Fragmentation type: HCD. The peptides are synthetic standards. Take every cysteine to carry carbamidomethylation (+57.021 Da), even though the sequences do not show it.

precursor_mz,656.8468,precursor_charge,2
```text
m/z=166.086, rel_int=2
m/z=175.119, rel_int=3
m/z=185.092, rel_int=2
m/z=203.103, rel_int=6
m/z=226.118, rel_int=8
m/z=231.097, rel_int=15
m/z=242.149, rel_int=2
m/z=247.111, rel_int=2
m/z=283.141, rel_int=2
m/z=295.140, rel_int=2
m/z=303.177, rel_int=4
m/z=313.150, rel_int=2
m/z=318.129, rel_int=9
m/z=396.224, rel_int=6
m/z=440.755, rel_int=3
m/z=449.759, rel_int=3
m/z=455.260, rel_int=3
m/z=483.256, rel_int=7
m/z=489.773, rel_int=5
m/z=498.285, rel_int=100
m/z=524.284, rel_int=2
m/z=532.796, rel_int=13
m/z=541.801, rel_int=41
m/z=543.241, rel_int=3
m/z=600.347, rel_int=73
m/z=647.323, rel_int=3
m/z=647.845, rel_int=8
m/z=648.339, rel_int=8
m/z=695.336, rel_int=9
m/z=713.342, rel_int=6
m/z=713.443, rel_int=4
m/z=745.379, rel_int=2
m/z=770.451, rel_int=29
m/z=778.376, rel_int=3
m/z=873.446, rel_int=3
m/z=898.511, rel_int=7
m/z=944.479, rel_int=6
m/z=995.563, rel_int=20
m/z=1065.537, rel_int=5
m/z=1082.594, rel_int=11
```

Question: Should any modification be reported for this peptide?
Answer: No, none to report.

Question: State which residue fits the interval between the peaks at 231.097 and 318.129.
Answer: With a residue mass of 87.032, serine (S) matches the gap of 87.032.

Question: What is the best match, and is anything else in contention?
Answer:
#1 TESPQGLPTVQR (confidence 99%)

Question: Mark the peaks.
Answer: 175.12 (y1), 185.09 (int. SP), 203.10 (a2), 226.12 (int. PQ), 231.10 (b2), 283.14 (int. PQG), 295.14 (int. SPQ-H2O), 303.18 (y2), 313.15 (int. SPQ), 318.13 (b3), 396.22 (int. PQGL), 440.76 (y8-H2O++), 449.76 (y8++), 489.77 (y9-NH3++), 498.29 (y9++), 532.80 (y10-H2O++), 541.80 (y10++), 543.24 (b5), 600.35 (y5), 647.85 (prec-H2O++), 648.34 (prec-NH3++), 695.34 (b7-H2O), 713.34 (b7), 770.45 (y7), 898.51 (y8), 995.56 (y9), 1082.59 (y10)

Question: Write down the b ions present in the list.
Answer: b2, b3, b5 and b7.

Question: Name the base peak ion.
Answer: It is y9++ at m/z 498.285: the last 9 residues (PQGLPTVQR), charge 2+.

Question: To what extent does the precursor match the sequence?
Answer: The m/z calculates to 656.8464, so the error is +0.6 ppm.

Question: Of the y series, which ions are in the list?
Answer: y1, y2, y5, y7, y8, y9 and y10.